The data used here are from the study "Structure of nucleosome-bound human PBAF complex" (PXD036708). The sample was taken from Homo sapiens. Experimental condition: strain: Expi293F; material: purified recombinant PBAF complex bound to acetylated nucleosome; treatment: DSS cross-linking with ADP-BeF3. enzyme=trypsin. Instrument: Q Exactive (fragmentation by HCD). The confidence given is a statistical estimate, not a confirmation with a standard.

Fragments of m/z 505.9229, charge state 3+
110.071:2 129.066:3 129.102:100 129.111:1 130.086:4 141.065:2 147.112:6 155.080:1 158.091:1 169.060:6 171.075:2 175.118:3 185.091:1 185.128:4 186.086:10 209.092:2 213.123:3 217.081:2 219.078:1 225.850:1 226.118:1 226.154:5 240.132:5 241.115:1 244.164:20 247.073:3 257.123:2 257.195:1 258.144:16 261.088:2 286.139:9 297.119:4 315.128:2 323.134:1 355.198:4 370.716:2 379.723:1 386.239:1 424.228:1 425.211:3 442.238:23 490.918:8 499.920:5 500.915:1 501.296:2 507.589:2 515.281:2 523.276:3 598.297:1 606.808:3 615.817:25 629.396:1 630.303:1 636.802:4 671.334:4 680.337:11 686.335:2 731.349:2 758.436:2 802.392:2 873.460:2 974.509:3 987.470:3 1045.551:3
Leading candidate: [+57.0215]-VEGQATDEKKEPK - very likely, 85%
Formula: C63H106N18O25
Monoisotopic mass: 1514.7577 Da
Error: -7.1 ppm
Intensity explained: 73%
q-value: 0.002
Protein: SWI/SNF complex subunit SMARCC2 (SMARCC2, Q8TAQ2)
Organism: Homo sapiens
Observed mass: 1514.747 Da
Fragment ions: y1 +K = 147.112, y2 +P = 244.164, y4 +KE = 501.296, y5 +K = 629.396, y6 +E = 758.436, y6²⁺ = 379.723, y7 +D = 873.460, y8 +T = 974.509, y9 +A = 1045.551, y9²⁺ = 523.276, y11²⁺ +GQ = 615.817, y12²⁺ +E = 680.337, b2 +[+57.0215]-VE = 286.139, b11²⁺ = 636.802, y1-NH3 = 130.086, y2-H2O = 226.154, y3-H2O = 355.198, y6-H2O²⁺ = 370.716, y11-H2O²⁺ = 606.808, y12-H2O²⁺ = 671.334, a1 = 129.102, a2 = 258.144, precursor-H2O³⁺ = 499.920, internal GQ-CO = 158.091, internal GQ = 186.086, internal TD = 217.081, internal GQA = 257.123, internal KK = 257.195, internal EGQ-H2O = 297.119, internal EGQ = 315.128, internal EKK = 386.239, internal EKKE = 515.281